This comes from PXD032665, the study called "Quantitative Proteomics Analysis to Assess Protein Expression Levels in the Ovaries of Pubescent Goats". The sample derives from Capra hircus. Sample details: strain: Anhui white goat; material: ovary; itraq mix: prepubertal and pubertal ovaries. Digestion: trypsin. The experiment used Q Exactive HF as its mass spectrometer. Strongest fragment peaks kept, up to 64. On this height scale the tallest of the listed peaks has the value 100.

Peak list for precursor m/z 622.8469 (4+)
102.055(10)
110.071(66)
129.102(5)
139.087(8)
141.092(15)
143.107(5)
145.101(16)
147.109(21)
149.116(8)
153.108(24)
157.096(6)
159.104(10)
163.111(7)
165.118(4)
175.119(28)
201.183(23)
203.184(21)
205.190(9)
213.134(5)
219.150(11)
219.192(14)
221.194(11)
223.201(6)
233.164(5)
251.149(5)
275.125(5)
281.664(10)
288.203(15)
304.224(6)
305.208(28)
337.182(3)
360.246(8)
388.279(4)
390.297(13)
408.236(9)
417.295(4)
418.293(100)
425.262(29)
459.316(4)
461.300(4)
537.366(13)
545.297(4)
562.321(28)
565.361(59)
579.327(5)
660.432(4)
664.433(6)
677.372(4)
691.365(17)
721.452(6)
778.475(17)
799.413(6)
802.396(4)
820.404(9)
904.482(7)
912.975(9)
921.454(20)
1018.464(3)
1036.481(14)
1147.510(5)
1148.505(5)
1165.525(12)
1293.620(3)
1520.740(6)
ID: (itraq8)-LFVGGIK(itraq8)EDTEEHHLR
Reliability: 50%
Could also be: (itraq8)-IFVGGIK(itraq8)EDTEEHHLR [50%]
Fragment ions (top candidate):
102.06,E immonium
110.07,H immonium
129.10,VG-CO internal
157.10,VG internal
175.12,y1
213.13,y3²⁺
251.15,HL internal
275.13,HH internal
281.66,y4²⁺
288.20,y2
337.18,y5-H2O²⁺
390.30,a1
408.24,y3-NH3
418.29,b1
425.26,y3
537.37,a2
545.30,y4-NH3
562.32,y4
565.36,b2
660.43,GGIK(itraq8) internal
664.43,b3
677.37,K(itraq8)ED internal
691.37,y5
721.45,b4
778.48,b5
799.41,y10²⁺
802.40,y6-H2O
820.40,y6
912.98,y13²⁺
921.45,y7
1018.46,y8-H2O
1036.48,y8
1147.51,y9-H2O
1148.51,y9-NH3
1165.53,y9